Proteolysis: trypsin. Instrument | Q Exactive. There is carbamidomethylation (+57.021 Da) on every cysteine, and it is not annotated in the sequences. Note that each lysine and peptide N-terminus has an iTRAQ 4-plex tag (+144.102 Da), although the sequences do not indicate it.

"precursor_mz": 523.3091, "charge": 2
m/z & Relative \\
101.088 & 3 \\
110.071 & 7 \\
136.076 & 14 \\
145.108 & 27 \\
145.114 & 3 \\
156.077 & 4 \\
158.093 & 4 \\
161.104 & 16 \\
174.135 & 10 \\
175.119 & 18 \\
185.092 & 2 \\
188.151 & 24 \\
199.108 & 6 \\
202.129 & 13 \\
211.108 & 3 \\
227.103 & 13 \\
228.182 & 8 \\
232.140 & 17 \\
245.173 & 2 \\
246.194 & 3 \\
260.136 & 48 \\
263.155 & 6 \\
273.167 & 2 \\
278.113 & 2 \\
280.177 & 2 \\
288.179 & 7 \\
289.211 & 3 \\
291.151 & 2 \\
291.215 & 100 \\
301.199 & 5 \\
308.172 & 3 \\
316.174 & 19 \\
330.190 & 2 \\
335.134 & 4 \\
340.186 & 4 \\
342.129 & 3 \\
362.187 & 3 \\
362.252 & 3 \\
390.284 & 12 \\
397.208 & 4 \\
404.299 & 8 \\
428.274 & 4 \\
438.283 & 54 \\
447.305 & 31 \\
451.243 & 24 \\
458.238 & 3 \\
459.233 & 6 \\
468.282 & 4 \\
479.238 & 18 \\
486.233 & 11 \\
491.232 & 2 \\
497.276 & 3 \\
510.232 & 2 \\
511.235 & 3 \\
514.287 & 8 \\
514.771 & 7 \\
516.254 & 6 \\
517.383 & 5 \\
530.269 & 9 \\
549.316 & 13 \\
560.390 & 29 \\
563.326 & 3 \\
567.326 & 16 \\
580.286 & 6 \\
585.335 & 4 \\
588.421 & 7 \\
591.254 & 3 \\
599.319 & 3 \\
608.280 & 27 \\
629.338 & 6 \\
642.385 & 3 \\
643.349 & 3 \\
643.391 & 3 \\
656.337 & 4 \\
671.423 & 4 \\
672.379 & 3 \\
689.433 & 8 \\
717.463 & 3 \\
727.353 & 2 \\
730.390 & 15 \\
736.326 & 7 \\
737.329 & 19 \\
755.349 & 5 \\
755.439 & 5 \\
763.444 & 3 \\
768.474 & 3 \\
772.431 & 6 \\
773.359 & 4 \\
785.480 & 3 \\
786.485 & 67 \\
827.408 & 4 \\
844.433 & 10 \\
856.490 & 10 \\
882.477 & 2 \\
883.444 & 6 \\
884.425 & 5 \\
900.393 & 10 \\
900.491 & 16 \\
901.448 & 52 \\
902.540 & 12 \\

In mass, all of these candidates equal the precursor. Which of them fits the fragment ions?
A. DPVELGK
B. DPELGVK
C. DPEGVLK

B, which is DPELGVK. Looking at matched b and y ions, we get 4 for A, 10 for B and 7 for C.

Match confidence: 0.99
Fragment assignments:
ion	m/z
intact tag	145.108
a1	232.140
b1	260.136
y1	291.215
int(PEL)	340.186
y2	390.284
int(PELG)	397.208
y3	447.305
a3	458.238
b3	486.233
y4	560.390
b4	599.319
b5	656.337
y5-H2O	671.423
y5	689.433
y6-H2O	768.474
y6	786.485